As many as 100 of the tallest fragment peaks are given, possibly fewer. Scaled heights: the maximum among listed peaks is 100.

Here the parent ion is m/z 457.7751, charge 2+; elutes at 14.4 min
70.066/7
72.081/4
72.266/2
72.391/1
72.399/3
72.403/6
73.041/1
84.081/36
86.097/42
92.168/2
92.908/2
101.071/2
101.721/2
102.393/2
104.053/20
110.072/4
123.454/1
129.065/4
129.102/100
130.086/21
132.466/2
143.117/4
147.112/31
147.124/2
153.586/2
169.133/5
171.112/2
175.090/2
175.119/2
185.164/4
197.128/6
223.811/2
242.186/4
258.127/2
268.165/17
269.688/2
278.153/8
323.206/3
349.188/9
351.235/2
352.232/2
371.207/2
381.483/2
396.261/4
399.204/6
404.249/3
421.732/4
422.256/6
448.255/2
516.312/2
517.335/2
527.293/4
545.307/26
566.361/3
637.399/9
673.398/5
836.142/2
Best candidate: AGLKPVAMK
Conf.: 99%
Mods: none
Formula: C41H75N11O10S
Calculated mass: 913.5419 Da
Precursor error: -6.8 ppm
Bonds covered: 8 of 8
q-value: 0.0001
Protein match: Nucleoside diphosphate kinase (ndk, A0A0K2GCA5)
Position in protein: 29-37
Observed mass: 913.536 Da
Stretches of unproven order: none
Ion assignments: y1 +K = 147.112, y2 +M = 278.153, y3 +A = 349.188, y4 +V = 448.255, y5 +P = 545.307, y6 +K = 673.398, y8^2+ +GL = 422.256, b2 +AG = 129.065, b6 = 566.361, b7 +A = 637.399, y1-H2O = 129.102, y1-NH3 = 130.086, b4-H2O = 352.232, a2 = 101.071, GL-CO internal = 143.117, PV-CO internal = 169.133, GL internal = 171.112, PV internal = 197.128, LK internal = 242.186, PVA internal = 268.165, GLKP internal = 396.261, PVAM internal = 399.204, imm(P) = 70.066, imm(V) = 72.081, imm(K-NH3) = 84.081, imm(L/I) = 86.097, imm(M) = 104.053

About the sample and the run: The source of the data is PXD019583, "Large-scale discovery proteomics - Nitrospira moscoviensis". The sample is from Nitrospira moscoviensis. Experimental condition: run type: fraction series; strain: M-1; genome: NZ_CP011801.1; material: cells; medium: NOB mineral salts medium with nitrite; setting: membrane bioreactor, steady state; extract: soluble protein fraction, high pH reversed-phase fractionated; fraction: high pH fraction 4. The digesting enzyme was trypsin. The spectra were recorded on Q Exactive.